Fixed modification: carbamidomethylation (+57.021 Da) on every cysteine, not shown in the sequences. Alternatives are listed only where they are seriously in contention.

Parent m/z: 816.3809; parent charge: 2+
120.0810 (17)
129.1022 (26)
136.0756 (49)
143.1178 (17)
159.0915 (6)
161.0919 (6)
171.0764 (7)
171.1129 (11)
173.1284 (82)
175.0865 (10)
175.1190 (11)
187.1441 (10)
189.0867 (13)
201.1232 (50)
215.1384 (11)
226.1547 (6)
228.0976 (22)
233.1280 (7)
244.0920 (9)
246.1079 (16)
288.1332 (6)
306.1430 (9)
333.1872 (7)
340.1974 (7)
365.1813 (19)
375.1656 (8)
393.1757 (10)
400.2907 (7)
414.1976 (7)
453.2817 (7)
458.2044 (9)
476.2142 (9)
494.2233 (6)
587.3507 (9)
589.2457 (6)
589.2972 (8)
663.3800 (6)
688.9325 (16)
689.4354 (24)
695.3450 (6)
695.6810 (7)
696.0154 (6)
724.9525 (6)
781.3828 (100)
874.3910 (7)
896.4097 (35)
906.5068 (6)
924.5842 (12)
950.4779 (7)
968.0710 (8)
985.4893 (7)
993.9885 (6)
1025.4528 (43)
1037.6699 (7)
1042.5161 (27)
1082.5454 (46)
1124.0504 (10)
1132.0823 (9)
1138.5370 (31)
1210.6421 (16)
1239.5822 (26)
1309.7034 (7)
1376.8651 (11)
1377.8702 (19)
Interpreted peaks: 175.1190 = y1; 333.1872 = y3; 781.3828 = y7; 896.4097 = y8; 1025.4528 = y9; 1138.5370 = y10; 1239.5822 = y11; 189.0867 = b2; 246.1079 = b3; 393.1757 = b4; 494.2233 = b5; 171.0764 = b2-H2O; 228.0976 = b3-H2O; 375.1656 = b4-H2O; 476.2142 = b5-H2O; 589.2972 = b6-H2O; 161.0919 = a2; 365.1813 = a4; 187.1441 = internal-TL-CO; 215.1384 = internal-TL; 288.1332 = internal-GFT-H2O; 306.1430 = internal-GFT; 120.0810 = F immonium; 136.0756 = Y immonium
Ranking:
#1 TSGFTLEDPTSYASR, confident
Calculated monoisotopic mass: 1630.7475 Da
Mass error: -0.1 ppm
Bond coverage: 9 of 14
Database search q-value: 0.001
From protein: Heat shock protein 90 (A0A0F7SUB3)
Taxon: Phaffia rhodozyma
Termini: one end was not made by the enzyme

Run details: The biological material was derived from Phaffia rhodozyma. Proteins were extracted from 12 h cultures in urea buffer, alkylated with iodoacetamide, digested with trypsin and desalted on C18. K-ε-GG peptides were enriched by antibody. Analysis used nanoLC C18 on a Q Exactive HF-X in positive mode, DDA top20 with HCD. The sample: strain: CBS 6938; genotype: wild type; material: cells; time: 12 h culture; extract: K-ε-GG ubiquitin remnant peptide enrichment. Proteolysis: trypsin. MS instrument: Q Exactive HF-X | fragmentation: HCD.